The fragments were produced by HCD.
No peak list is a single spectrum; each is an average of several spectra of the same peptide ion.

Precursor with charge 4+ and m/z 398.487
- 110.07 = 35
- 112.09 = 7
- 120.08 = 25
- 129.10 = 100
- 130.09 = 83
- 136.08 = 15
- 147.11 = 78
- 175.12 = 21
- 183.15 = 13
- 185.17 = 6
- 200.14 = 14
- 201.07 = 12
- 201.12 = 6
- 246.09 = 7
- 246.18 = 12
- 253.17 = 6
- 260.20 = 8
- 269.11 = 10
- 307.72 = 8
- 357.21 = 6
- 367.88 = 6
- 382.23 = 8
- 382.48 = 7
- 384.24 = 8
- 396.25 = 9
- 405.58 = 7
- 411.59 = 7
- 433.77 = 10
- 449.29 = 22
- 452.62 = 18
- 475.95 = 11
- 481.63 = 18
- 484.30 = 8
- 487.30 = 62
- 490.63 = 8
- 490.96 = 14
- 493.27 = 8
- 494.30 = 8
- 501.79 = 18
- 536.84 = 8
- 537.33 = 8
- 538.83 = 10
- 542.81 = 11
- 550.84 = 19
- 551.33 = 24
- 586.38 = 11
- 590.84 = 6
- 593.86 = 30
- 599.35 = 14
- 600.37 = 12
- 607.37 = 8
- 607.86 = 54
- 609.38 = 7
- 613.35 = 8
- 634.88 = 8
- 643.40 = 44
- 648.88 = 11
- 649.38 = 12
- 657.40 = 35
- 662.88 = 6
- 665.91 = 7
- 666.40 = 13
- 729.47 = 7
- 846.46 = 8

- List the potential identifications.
  MNIRPLHDRVIVK (confidence 99%)

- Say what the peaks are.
  y1-H2O (129.10) | y1-NH3 (130.09) | y1 (147.11) | y12 3+ (487.30) | immonium H (110.07) | y11 3+ (449.29) | y2 (246.18) | y9 2+ (538.83) | y7 2+ (433.77) | int(NIR) (384.24) | y5 2+ (307.72) | b2 (246.09) | y10 3+ (411.59) | immonium R-NH3 (112.09) | y6 (729.47)

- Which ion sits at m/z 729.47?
  The peak at m/z 729.47 belongs to y6, i.e. the last 6 residues (DRVIVK), charge 1+.

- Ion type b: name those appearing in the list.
  b2.